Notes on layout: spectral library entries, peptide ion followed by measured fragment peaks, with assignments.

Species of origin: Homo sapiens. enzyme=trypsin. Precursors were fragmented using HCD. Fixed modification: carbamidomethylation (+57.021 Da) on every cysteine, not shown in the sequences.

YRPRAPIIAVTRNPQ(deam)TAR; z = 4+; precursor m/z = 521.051
- 101.071=13
- 102.055=13
- 104.053=28
- 110.072=33
- 115.087=11
- 120.081=37
- 129.102=100
- 136.076=38 [imm Y]
- 137.117=42
- 158.092=15 [y1-NH3]
- 171.113=11
- 173.129=23
- 175.119=46 [y1]
- 181.139=10
- 186.088=12
- 187.144=12
- 201.123=18
- 206.098=11
- 226.155=28
- 251.121=15
- 261.157=12
- 272.176=20
- 273.178=33
- 287.170=19 [b4 2+]
- 296.192=15
- 301.061=12
- 301.174=15
- 303.145=17 [b2-NH3]
- 322.685=10 [b5 2+]
- 347.203=11 [y3]
- 362.699=12 [b6-NH3 2+]
- 411.677=15
- 432.232=11
- 465.620=18 [b12 3+]
- 469.221=30
- 470.303=10
- 503.630=12 [b13 3+]
- 510.043=12
- 510.288=12
- 512.286=13
- 517.048=12
- 557.799=29 [y10 2+]
- 573.299=24 [y5]
- 578.998=11 [b15 3+]
- 584.245=35
- 588.009=19 [y16 3+]
- 588.344=34 [y16 3+ iso1]
- 614.348=37 [y11 2+]
- 616.343=11
- 626.224=20
- 627.342=16 [b5-NH3]
- 636.359=11 [b17 3+]
- 642.701=12
- 655.287=83
- 679.885=10
- 687.341=11 [y6]
- 719.411=19 [y13 2+]
- 739.326=18
- 746.430=12 [b13-NH3 2+]
- 809.396=18
- 815.414=13
- 840.359=17
- 927.380=24
- 928.398=15
Reliability: 0.98

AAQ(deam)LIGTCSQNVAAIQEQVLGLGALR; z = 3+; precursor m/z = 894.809
- 143.081=17 [b2]
- 173.128=15
- 175.119=16 [y1]
- 186.087=11
- 201.124=11
- 227.102=12
- 242.149=24 [int(IQ)]
- 258.108=13 [int(QE)]
- 272.124=40 [b3]
- 288.202=8 [y2]
- 355.161=29
- 357.212=10 [a4]
- 359.238=9 [y3]
- 375.204=12
- 385.207=51 [b4]
- 386.164=9 [int(QEQ)]
- 416.261=41 [y4]
- 429.248=12
- 462.236=8
- 468.247=17
- 470.297=9 [a5]
- 498.291=26 [b5]
- 529.345=18 [y5]
- 559.309=10
- 581.335=10
- 586.366=100 [y6]
- 598.326=8
- 600.297=8
- 648.239=8
- 658.310=11
- 664.371=9
- 699.450=84 [y7]
- 747.306=13
- 798.518=39 [y8]
- 842.469=15
- 842.965=19
- 843.450=8
- 889.362=9
- 926.581=44 [y9]
- 941.476=11
- 984.515=11
- 985.534=10
- 991.524=10
- 1002.479=10
- 1020.480=22
- 1055.618=61 [y10]
- 1082.562=8
- 1096.083=26
- 1145.506=12
- 1146.602=23
- 1166.642=13 [y11-NH3]
- 1183.677=70 [y11]
- 1185.701=13
- 1226.663=13
- 1227.663=13
- 1244.587=14 [b12]
- 1245.607=12
- 1260.684=21
- 1282.764=18
- 1296.762=25 [y12]
- 1367.804=24 [y13]
- 1386.663=13 [b14]
- 1410.833=9
- 1438.830=33 [y14]
Reliability: 0.99

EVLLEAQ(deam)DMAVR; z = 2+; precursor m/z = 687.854
- 110.072=4
- 115.087=7
- 129.103=7
- 147.113=5
- 175.119=22 [y1]
- 183.113=14
- 187.144=4
- 198.124=5
- 199.181=19
- 201.124=55 [a2]
- 211.108=16 [b2-H2O]
- 213.992=6
- 215.140=7
- 226.119=35
- 227.102=4
- 227.175=14
- 229.119=55 [b2]
- 242.150=5
- 243.135=15
- 244.131=4
- 255.019=6
- 256.005=5
- 261.156=16
- 273.030=14
- 274.014=16
- 283.141=19
- 284.010=53
- 297.029=15
- 313.026=7
- 315.041=100
- 324.192=22 [b3-H2O]
- 342.200=12 [b3]
- 368.229=14
- 396.224=4
- 432.982=4
- 453.978=6
- 455.968=4
- 470.224=6
- 471.990=45
- 476.265=35 [y4]
- 487.252=28
- 496.993=38
- 507.972=20
- 520.994=8
- 538.012=5
- 539.005=8
- 574.283=17
- 591.294=16 [y5]
- 645.327=5
- 648.862=5
- 680.871=5
- 720.335=15 [y6]
- 741.222=4
- 744.355=4
- 791.376=72 [y7]
- 808.385=17
- 888.492=6
- 902.398=17 [y8-H2O]
- 907.452=7
- 920.416=56 [y8]
- 978.490=12
- 1033.504=32 [y9]
- 1146.587=17 [y10]
- 1148.591=13
Reliability: 0.99